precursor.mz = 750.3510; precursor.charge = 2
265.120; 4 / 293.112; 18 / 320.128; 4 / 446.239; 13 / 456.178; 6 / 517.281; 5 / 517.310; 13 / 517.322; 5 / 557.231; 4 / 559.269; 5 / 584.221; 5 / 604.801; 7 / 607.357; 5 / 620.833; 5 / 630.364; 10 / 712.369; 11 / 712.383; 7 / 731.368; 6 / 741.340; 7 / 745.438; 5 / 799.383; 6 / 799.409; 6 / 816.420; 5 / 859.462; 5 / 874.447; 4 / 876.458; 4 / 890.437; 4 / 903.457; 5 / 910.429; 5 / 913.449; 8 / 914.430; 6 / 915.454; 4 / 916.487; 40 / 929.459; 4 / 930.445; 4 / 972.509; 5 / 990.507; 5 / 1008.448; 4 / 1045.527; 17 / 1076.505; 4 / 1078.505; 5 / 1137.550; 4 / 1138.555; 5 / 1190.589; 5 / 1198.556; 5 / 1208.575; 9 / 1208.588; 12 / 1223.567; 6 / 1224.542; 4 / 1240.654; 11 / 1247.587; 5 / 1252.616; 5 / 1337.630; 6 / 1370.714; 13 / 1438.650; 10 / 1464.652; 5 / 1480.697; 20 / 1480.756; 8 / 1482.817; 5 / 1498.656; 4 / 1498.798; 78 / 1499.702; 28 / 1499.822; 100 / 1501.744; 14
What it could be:
1. YQYEGDNISGVVR - 0.90
Calculated monoisotopic mass: 1498.7052 Da
Precursor error: -11.8 ppm
Precursor neutral mass: 1498.687 Da
Order not fixed by the main ion series: Y1-Q2, D6-I8, S9-R13
Peak identities: 517.310 (y5), 604.801 (y11^2+), 859.462 (y8), 916.487 (y9), 1045.527 (y10), 1190.589 (y11-H2O), 1208.588 (y11)

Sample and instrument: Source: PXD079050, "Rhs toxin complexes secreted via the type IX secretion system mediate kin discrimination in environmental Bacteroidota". The sample was taken from Chryseobacterium nematophagum. The peptides come from proteins digested with trypsin. Recorded on timsTOF HT.